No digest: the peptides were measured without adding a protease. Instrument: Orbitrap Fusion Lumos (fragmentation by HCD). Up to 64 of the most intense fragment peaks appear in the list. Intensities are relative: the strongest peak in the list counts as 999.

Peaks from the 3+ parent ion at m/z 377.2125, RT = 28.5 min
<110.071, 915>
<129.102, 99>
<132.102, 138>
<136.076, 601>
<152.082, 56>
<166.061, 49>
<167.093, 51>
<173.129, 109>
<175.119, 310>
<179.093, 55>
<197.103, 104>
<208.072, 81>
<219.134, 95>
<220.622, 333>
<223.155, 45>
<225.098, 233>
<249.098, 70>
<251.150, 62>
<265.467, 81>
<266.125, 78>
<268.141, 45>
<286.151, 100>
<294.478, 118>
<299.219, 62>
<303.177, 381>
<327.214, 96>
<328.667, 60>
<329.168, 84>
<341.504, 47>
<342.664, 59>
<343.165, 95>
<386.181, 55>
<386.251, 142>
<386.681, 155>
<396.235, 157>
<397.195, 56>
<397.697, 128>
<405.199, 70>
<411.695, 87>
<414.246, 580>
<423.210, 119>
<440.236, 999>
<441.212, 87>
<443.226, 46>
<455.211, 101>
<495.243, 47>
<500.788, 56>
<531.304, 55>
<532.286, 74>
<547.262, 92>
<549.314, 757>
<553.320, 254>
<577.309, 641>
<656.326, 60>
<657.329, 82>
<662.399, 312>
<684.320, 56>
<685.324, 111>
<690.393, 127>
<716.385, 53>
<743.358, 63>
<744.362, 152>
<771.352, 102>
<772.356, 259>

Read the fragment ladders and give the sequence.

The precursor ion at m/z 377.2125 carries charge 3+, so its neutral mass is 1128.616 Da.

Take water plus a proton (19.018) as the start and read the y series from the C-terminus:
y1 175.119: +156.101 = R
y2 303.177: +128.058 = Q
y3 440.236: +137.059 = H
y4 553.320: +113.084 = L/I
y5 716.385: +163.065 = Y
Spacing between the final y ion and MH+: 413.24 = a stretch that the mass alone does not identify

With a proton (1.007) as the starting point, the b ladder from the N-terminus reads:
b? 327.214: +326.207 = a stretch that the mass alone does not identify
b? 414.246: +87.032 = S
b? 577.309: +163.063 = Y
b? 690.393: +113.084 = L/I
Step from the final b ion to the whole peptide (MH+ - H2O): 421.22 = a stretch that the mass alone does not identify

What the steps support is [326.207 Da]SYLHQR; they leave the rest open. L is written for L/I.

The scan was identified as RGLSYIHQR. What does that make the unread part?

RGL weighs 326.207, for the gap of 326.207.
Peptide mass: 1128.615 Da (calculated).

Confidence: high
Matched peaks: 110.07 (imm H), 136.08 (imm Y), 175.12 (y1), 197.10 (b2-NH3), 220.62 (y3^2), 223.16 (internal IH-CO), 251.15 (internal IH), 266.13 (internal HQ), 286.15 (y2-NH3), 299.22 (a3), 303.18 (y2), 327.21 (b3), 386.25 (a4), 396.24 (b4-H2O), 414.25 (b4), 423.21 (y3-NH3), 440.24 (y3), 549.31 (a5), 553.32 (y4), 577.31 (b5), 662.40 (a6), 690.39 (b6), 716.39 (y5)